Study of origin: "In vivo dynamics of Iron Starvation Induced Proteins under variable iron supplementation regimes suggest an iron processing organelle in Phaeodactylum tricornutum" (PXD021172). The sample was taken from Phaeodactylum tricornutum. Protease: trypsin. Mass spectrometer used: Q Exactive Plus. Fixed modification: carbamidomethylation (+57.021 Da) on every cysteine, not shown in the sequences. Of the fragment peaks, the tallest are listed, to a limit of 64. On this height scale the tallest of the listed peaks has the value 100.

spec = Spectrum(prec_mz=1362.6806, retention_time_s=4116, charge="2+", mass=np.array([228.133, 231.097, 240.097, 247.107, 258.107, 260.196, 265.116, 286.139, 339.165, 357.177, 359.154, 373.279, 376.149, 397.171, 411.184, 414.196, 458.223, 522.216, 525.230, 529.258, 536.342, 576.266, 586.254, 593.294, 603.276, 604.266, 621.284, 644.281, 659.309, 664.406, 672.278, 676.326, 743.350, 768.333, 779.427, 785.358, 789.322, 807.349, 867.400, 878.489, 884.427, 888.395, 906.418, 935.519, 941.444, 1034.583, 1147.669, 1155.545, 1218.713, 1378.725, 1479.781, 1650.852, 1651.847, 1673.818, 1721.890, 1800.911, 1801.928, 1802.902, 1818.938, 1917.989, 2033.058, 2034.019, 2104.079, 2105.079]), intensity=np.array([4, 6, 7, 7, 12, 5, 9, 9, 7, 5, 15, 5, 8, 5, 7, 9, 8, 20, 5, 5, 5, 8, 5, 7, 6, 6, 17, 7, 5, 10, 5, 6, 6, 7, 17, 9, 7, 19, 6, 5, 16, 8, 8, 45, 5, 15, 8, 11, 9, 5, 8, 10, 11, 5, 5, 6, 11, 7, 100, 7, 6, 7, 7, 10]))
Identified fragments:
260.20: y2 +LK
373.28: y3 +L
536.34: y4 +Y
664.41: y5 +Q
779.43: y6 +D
878.49: y7 +V
935.52: y8 +G
1034.58: y9 +V
1147.67: y10 +L
1218.71: y11 +A
1378.73: y12 +C
1479.78: y13 +T
1650.85: y15 +GN
1721.89: y16 +A
1818.94: y17 +P
1917.99: y18 +V
2033.06: y19 +D
2104.08: y20 +A
265.12: b2 +YT
522.22: b4 +EQ
621.28: b5 +V
807.35: b7 +AD
906.42: b8 +V
1800.91: y17-H2O
1801.93: y17-NH3
247.11: b2-H2O
376.15: b3-H2O
603.28: b5-H2O
604.27: b5-NH3
888.40: b8-H2O
593.29: a5
228.13: int. QV
231.10: int. TE
240.10: int. EQ-H2O
258.11: int. EQ
286.14: int. VAD
339.17: int. EQV-H2O
357.18: int. EQV
359.15: int. TEQ
414.20: int. QVAD
458.22: int. TEQV
1651.85: y15 13C
2105.08: y20 13C
Likeliest peptide: YTEQVADVPAGNTCALVGVDQYLLK
Probability: 0.99
Molecular formula: C120H190N30O40S | Explained intensity: 78% | Cleavages seen: 20 of 24 | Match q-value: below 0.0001 | Protein's organism: Phaeodactylum tricornutum | Observed mass: 2723.347 Da | Stretches of unproven order: Y1-T2, E3-Q4, G11-N12, L24-K25